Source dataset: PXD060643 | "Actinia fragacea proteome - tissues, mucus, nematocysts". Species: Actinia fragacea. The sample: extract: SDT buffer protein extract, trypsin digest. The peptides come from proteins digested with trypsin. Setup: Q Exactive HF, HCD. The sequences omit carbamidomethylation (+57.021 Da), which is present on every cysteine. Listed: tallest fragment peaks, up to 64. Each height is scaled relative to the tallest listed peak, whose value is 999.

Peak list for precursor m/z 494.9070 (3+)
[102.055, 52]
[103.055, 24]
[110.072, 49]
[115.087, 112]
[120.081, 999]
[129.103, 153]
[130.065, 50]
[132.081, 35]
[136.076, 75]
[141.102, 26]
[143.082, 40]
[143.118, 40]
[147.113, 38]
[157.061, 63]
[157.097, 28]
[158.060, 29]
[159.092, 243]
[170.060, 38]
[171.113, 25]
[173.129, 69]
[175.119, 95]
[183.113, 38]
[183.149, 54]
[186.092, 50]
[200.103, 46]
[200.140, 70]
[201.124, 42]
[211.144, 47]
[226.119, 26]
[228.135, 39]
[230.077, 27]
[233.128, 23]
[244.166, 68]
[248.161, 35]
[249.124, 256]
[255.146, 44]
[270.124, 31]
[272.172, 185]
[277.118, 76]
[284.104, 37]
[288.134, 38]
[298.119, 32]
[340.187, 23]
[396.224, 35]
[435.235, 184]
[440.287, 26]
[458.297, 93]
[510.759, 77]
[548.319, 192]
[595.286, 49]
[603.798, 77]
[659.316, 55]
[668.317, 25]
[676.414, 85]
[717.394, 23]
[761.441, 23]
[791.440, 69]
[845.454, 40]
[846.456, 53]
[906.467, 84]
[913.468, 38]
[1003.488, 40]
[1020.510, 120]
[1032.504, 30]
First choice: FEWNDDKLYPR
Chance of being right: 99%
Molecular formula: C69H95N17O20; Calculated monoisotopic mass: 1481.6939 Da; Explained intensity: 63%; Bond coverage: 10 of 10; Precursor neutral mass: 1481.699 Da; Peptide ends: one end was not made by the enzyme; Residues the ladder does not order: none
Fragment matches: imm(E) = 102.055 | imm(F) = 120.081 | imm(Y) = 136.076 | imm(W) = 159.092 | y1 = 175.119 | internal-ND = 230.077 | a2 = 249.124 | y2-NH3 = 255.146 | y2 = 272.172 | b2 = 277.118 | y6²⁺ = 396.224 | y3 = 435.235 | y8²⁺ = 510.759 | y4 = 548.319 | y9-NH3²⁺ = 595.286 | y9²⁺ = 603.798 | y10-H2O²⁺ = 659.316 | y10²⁺ = 668.317 | y5 = 676.414 | y6 = 791.440 | y7 = 906.467 | y8-NH3 = 1003.488 | y8 = 1020.510